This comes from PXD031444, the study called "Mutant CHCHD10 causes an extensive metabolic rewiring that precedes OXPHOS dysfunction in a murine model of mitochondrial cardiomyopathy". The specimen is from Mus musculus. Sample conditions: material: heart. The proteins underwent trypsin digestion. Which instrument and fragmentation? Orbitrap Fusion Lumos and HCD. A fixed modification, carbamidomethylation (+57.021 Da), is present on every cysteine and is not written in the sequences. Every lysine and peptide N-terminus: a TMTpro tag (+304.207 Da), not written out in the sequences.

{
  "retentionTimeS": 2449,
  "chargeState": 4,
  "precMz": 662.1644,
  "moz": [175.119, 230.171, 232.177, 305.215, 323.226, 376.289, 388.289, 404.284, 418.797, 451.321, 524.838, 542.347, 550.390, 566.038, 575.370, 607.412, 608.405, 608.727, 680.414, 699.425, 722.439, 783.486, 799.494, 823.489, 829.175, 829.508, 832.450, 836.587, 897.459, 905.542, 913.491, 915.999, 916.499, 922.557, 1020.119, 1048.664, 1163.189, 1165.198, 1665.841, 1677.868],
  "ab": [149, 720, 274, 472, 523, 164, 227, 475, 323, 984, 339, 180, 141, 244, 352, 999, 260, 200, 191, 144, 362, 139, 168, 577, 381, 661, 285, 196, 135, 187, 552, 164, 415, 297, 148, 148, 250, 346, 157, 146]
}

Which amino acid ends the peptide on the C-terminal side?
Lysine, written K.

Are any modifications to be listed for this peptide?
Negative.

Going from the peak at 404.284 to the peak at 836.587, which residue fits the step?
The difference is 432.303, which corresponds to lysine (K) with a TMTpro tag, residue mass 432.302.

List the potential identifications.
VKPDKSGVVTDGVK
How sure: confident

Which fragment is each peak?
whole tag 305.215, a1 376.289, b1 404.284, b2 2+ 418.797, y1 451.321, b4 2+ 524.838, b7 3+ 542.347, y2 550.390, b8 3+ 575.370, y3 607.412, b11 3+ 680.414, b12 3+ 699.425, y4 722.439, y10 2+ 799.494, y5 823.489, b2 836.587, y12 2+ 905.542, y6 922.557, b11 2+ 1020.119, b4 1048.664

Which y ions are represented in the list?
y1, y2, y3, y4, y5, y6, y10 and y12.